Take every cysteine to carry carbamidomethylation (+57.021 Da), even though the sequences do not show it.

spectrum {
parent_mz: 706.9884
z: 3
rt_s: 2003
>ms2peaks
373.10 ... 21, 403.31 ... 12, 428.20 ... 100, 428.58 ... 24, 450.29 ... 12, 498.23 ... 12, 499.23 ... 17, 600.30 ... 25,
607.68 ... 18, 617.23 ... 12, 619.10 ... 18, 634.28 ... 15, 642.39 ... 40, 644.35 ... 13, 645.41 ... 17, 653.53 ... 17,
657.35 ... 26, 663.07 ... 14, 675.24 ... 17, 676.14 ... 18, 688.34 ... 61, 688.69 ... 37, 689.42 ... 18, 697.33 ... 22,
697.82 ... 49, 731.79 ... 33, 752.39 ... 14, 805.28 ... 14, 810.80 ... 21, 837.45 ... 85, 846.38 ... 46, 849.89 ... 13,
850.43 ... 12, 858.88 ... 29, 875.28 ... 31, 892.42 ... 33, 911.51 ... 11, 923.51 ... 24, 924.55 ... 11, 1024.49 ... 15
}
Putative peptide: AAMESGSSSSHTSELGTAPPSK (prob. 0.90)
Mass error: -4.8 ppm; Explained intensity: 47%; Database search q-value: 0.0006; Protein: Rab-GAP TBC domain-containing protein (AB1Y20_022268, A0AB34JGK5); Measured neutral mass: 2117.943 Da
Fragment annotation:
m/z 428.20: y4
m/z 450.29: y9 2+
m/z 499.23: y5
m/z 600.30: y6
m/z 634.28: b7
m/z 657.35: y7
m/z 675.24: b14 2+
m/z 731.79: b15 2+
m/z 752.39: y8-H2O
m/z 810.80: b17 2+
m/z 837.45: b18-H2O 2+
m/z 846.38: b18 2+
m/z 858.88: y18 2+
m/z 923.51: y19 2+
m/z 1024.49: y21 2+

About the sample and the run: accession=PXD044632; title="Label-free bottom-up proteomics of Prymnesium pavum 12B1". Sample organism: Prymnesium parvum. Proteolysis: trypsin. Setup: Orbitrap Fusion, CID. The fragment scans are low resolution (about ±0.5 m/z).